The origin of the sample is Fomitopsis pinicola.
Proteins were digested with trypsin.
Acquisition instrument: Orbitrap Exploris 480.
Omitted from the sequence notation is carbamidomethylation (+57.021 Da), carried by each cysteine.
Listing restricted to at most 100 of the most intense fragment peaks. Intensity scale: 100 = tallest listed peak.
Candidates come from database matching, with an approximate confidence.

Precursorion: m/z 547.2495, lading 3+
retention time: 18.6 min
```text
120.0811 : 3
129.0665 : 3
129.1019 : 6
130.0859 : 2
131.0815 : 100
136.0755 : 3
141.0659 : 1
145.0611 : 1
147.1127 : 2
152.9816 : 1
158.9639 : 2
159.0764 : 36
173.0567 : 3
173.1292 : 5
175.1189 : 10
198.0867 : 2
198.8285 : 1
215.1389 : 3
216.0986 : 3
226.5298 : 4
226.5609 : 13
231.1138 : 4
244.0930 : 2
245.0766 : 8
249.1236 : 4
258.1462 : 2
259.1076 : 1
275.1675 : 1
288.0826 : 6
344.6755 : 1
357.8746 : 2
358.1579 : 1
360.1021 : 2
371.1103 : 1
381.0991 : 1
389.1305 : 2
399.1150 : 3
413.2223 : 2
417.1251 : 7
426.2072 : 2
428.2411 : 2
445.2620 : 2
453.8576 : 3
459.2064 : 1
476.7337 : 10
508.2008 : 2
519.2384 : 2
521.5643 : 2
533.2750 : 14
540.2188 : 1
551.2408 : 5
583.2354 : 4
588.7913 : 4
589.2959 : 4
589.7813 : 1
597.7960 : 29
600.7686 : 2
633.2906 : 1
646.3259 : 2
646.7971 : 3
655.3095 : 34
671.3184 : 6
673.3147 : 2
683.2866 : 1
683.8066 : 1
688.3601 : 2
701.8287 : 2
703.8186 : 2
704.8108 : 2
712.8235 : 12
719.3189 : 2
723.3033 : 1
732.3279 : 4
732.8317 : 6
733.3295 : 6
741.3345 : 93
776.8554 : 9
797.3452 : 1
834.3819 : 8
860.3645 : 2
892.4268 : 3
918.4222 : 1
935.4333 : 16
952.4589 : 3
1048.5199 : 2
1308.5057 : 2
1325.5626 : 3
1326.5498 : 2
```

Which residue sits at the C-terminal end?
The residue is arginine (R).

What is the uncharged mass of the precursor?
Evaluating 3 × (m/z − 1.00728) gives 1638.727 Da.

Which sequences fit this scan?
1. SAGDDEITYNENRR | firm

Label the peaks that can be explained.
- y1, 175.1189
- y3, 445.2620
- y5++, 344.6755
- y6++, 426.2072
- y7, 952.4589
- y7++, 476.7337
- y8++, 533.2750
- y9++, 597.7960
- y10++, 655.3095
- y11++, 712.8235
- y12++, 741.3345
- y13++, 776.8554
- b2, 159.0764
- b3, 216.0986
- y3-NH3, 428.2411
- y5-NH3, 671.3184
- y6-NH3, 834.3819
- y7-NH3, 935.4333
- y8-NH3, 1048.5199
- y9-H2O++, 588.7913
- y10-NH3++, 646.7971
- y11-H2O++, 703.8186
- y12-H2O++, 732.3279
- b2-H2O, 141.0659
- b3-H2O, 198.0867
- a2, 131.0815
- int AG, 129.0665
- int GD-CO, 145.0611
- int GD, 173.0567
- int IT, 215.1389
- int NE, 244.0930
- int DE, 245.0766
- int GDD, 288.0826
- int DEI, 358.1579
- int DDE, 360.1021
- int GDDE, 417.1251
- int DEIT, 459.2064
- int TYNE, 508.2008
- Y immonium, 136.0755
- y9-H2O++ isotope, 589.2959
- y12-H2O++ isotope, 732.8317
- y12-H2O++ 2nd isotope, 733.3295

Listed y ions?
y1, y3, y5, y6, y7, y8, y9, y10, y11, y12 and y13.

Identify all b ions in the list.
b2 and b3.

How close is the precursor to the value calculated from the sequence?
Computed m/z 547.2484, giving +2.0 ppm error.

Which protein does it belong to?
L-lactate dehydrogenase (cytochrome) (DAEQUDRAFT_700767, A0A165UDI9, Daedalea quercina), residues 139 to 152 (shared; other genes: 1).